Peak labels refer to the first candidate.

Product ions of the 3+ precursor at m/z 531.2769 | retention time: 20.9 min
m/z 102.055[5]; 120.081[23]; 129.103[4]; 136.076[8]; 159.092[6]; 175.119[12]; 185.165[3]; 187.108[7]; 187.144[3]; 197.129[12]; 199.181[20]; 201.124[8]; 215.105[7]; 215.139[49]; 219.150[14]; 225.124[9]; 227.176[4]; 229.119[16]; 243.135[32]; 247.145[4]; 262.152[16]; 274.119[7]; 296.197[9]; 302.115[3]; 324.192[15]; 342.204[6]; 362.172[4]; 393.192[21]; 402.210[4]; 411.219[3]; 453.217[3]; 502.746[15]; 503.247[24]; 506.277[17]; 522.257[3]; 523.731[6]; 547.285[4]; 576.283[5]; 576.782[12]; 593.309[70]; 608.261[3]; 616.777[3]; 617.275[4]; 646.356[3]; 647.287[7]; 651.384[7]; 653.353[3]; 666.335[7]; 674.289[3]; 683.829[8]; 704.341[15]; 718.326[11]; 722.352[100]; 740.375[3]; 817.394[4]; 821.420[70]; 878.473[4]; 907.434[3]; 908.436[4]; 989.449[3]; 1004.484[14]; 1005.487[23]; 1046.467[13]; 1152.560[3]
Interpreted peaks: 175.119 is y1 +R, 907.434 is y8, 1004.484 is y9 +P, 502.746 is y9++, 576.283 is y10++ +F, 227.176 is b2 +II, 342.204 is b3 +D, 324.192 is b3-H2O, 199.181 is a2, 120.081 is imm(F)
Candidates: {"IIDVFPGSDKDMVR": 0.90}
Modifications: none; Monoisotopic mass: 1590.8076 Da; Mass error: +0.8 ppm; Matched intensity: 14%; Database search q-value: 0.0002; Protein's organism: Vibrio cholerae; Residues the ladder does not order: G7-V13
Likely also present: ELVESLMSR (2+), giving 243.135 is b2, 262.152 is y2, 393.192 is y3, 506.277 is y4, 593.309 is y5, 722.352 is y6, 821.420 is y7

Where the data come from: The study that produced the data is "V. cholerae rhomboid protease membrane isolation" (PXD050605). Organism: Vibrio cholerae O1 biovar El Tor str. N16961. Sample details: strain: N16961; material: membrane fraction; fraction: gel band 10. Protease for the digest: trypsin. Analysis was carried out on Orbitrap Fusion Lumos.